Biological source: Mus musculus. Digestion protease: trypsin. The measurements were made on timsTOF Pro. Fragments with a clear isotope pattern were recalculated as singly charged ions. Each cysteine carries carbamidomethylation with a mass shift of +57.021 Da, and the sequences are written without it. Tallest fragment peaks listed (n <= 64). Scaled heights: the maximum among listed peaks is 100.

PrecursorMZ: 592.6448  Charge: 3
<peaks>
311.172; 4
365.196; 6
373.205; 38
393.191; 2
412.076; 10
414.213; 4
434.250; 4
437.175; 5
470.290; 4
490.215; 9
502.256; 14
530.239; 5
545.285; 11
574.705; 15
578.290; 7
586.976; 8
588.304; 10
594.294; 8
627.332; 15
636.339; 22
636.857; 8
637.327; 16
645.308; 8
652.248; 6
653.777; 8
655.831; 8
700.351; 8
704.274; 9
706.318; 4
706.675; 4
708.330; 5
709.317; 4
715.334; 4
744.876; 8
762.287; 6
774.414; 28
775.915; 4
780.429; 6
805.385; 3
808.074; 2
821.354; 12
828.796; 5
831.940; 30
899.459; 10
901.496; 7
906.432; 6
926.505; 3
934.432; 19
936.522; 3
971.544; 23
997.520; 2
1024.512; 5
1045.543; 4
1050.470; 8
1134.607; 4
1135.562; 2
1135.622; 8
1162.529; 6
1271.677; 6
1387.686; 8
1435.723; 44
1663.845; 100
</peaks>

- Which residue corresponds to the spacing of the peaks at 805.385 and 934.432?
  Observed 129.047, residue mass 129.043, matched to glutamate (E).

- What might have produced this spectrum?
  IDIYHYELDIKPEK
How sure: firm, 99%
Other candidates: none found

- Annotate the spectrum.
  - y3, 373.205
- y8, 971.544
- y9, 1134.607
- y10, 1271.677
- y10++, 636.339
- y12++, 774.414
- b6, 805.385
- b7, 934.432
- b9, 1162.529
- y10-H2O++, 627.332
- a7, 906.432
- precursor-NH3+++, 586.976
- IYH internal, 414.213

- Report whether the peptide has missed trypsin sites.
  Count: 0.

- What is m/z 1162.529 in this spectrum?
  m/z: 1162.529 | Ion: b9 | Description: the first 9 residues (IDIYHYELD), charge 1+

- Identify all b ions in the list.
  b6, b7 and b9.